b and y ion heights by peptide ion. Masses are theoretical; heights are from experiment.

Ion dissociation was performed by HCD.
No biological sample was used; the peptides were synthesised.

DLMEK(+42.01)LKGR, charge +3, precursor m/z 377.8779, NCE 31
m/z:175.119; y:170; assignment:y_1 / m/z:229.118; y:180; assignment:b_2 / m/z:232.140; y:430; assignment:y_2 / m/z:237.163; y:30; assignment:y_4^2 / m/z:322.216; y:500; assignment:y_5^2
m/z:360.235; y:579; assignment:y_3 / m/z:386.737; y:500; assignment:y_6^2 / m/z:452.258; y:999; assignment:y_7^2 / m/z:473.319; y:789; assignment:y_4 / m/z:643.425; y:749; assignment:y_5
m/z:772.468; y:480; assignment:y_6

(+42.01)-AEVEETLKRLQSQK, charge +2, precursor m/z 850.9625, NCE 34
m/z:147.113; y:120; assignment:y_1 / m/z:243.098; y:999; assignment:b_2 / m/z:275.171; y:60; assignment:y_2 / m/z:342.166; y:689; assignment:b_3 / m/z:362.203; y:310; assignment:y_3
m/z:471.209; y:300; assignment:b_4 / m/z:490.262; y:70; assignment:y_4 / m/z:500.817; y:20; assignment:y_8^2 / m/z:549.793; y:20; assignment:b_9^2 / m/z:551.341; y:160; assignment:y_9^2
m/z:600.251; y:70; assignment:b_5 / m/z:603.346; y:130; assignment:y_5 / m/z:615.862; y:180; assignment:y_10^2 / m/z:670.364; y:30; assignment:b_11^2 / m/z:680.383; y:170; assignment:y_11^2
m/z:701.299; y:70; assignment:b_6 / m/z:713.880; y:30; assignment:b_12^2 / m/z:729.917; y:230; assignment:y_12^2 / m/z:759.447; y:340; assignment:y_6 / m/z:777.910; y:100; assignment:b_13^2
m/z:794.439; y:90; assignment:y_13^2 / m/z:887.542; y:300; assignment:y_7 / m/z:1000.626; y:210; assignment:y_8 / m/z:1098.579; y:110; assignment:b_9 / m/z:1101.674; y:300; assignment:y_9
m/z:1211.663; y:60; assignment:b_10 / m/z:1230.716; y:290; assignment:y_10 / m/z:1339.722; y:140; assignment:b_11 / m/z:1359.759; y:420; assignment:y_11 / m/z:1426.754; y:20; assignment:b_12
m/z:1458.828; y:80; assignment:y_12 / m/z:1554.812; y:20; assignment:b_13

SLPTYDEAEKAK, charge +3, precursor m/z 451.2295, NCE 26
m/z:147.113; y:60; assignment:y_1 / m/z:201.123; y:260; assignment:b_2 / m/z:218.150; y:40; assignment:y_2 / m/z:273.666; y:20; assignment:y_5^2 / m/z:338.187; y:10; assignment:y_6^2
m/z:346.245; y:30; assignment:y_3 / m/z:475.287; y:20; assignment:y_4 / m/z:477.232; y:40; assignment:y_8^2 / m/z:527.756; y:90; assignment:y_9^2 / m/z:546.325; y:30; assignment:y_5
m/z:567.769; y:40; assignment:b_10^2 / m/z:576.283; y:999; assignment:y_10^2 / m/z:675.367; y:20; assignment:y_6 / m/z:790.394; y:40; assignment:y_7 / m/z:953.457; y:80; assignment:y_8
m/z:1054.505; y:40; assignment:y_9

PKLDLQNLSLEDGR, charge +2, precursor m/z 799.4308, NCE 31
m/z:175.119; y:263; assignment:y_1 / m/z:226.155; y:789; assignment:b_2 / m/z:232.140; y:841; assignment:y_2 / m/z:339.239; y:421; assignment:b_3 / m/z:347.167; y:105; assignment:y_3
m/z:454.266; y:368; assignment:b_4 / m/z:476.210; y:105; assignment:y_4 / m/z:567.350; y:158; assignment:b_5 / m/z:589.294; y:105; assignment:y_5 / m/z:676.326; y:473; assignment:y_6
m/z:750.904; y:631; assignment:y_13^2 / m/z:789.410; y:315; assignment:y_7 / m/z:903.453; y:683; assignment:y_8 / m/z:922.536; y:158; assignment:b_8 / m/z:1031.512; y:579; assignment:y_9
m/z:1144.596; y:473; assignment:y_10 / m/z:1259.623; y:841; assignment:y_11 / m/z:1366.721; y:105; assignment:b_12 / m/z:1372.707; y:999; assignment:y_12

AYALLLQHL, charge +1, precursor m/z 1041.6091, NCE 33
m/z:235.108; y:290; assignment:b_2 / m/z:269.161; y:809; assignment:y_2 / m/z:306.145; y:999; assignment:b_3 / m/z:397.219; y:180; assignment:y_3 / m/z:419.229; y:789; assignment:b_4
m/z:510.303; y:210; assignment:y_4 / m/z:532.313; y:549; assignment:b_5 / m/z:623.388; y:110; assignment:y_5 / m/z:645.397; y:170; assignment:b_6 / m/z:736.472; y:60; assignment:y_6
m/z:773.456; y:50; assignment:b_7 / m/z:910.515; y:80; assignment:b_8

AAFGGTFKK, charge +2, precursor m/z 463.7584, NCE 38
m/z:143.081; y:260; assignment:b_2 / m/z:147.113; y:170; assignment:y_1 / m/z:275.208; y:290; assignment:y_2 / m/z:290.150; y:20; assignment:b_3 / m/z:319.187; y:20; assignment:y_6^2
m/z:392.721; y:130; assignment:y_7^2 / m/z:422.276; y:150; assignment:y_3 / m/z:523.324; y:70; assignment:y_4 / m/z:580.345; y:190; assignment:y_5 / m/z:637.367; y:999; assignment:y_6
m/z:784.435; y:340; assignment:y_7 / m/z:855.472; y:40; assignment:y_8